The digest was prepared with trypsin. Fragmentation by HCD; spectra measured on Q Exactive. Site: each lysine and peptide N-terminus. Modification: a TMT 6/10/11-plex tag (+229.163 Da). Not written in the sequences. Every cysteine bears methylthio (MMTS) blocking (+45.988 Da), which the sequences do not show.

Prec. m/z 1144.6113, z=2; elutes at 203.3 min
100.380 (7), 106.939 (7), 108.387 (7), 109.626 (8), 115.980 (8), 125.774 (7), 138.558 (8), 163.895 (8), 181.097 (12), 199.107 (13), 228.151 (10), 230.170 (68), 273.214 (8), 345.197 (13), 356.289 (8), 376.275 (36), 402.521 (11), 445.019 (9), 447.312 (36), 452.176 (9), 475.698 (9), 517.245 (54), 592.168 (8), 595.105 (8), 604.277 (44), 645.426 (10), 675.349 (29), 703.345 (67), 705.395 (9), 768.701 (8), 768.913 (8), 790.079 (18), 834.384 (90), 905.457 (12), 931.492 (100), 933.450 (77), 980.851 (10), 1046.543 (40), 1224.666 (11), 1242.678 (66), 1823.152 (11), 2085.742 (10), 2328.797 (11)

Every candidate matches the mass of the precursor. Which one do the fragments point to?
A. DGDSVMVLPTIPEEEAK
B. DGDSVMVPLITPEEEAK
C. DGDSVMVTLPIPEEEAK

Option A.

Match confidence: near certain
Matched peaks:
181.097	int. PT-H2O
199.107	int. PT
230.170	intact tag
345.197	b1
376.275	y1
447.312	y2
517.245	b3
604.277	b4
675.349	a5
703.345	b5
705.395	y4
834.384	b6
905.457	a7
931.492	y6
933.450	b7
1046.543	b8
1224.666	y9-H2O
1242.678	y9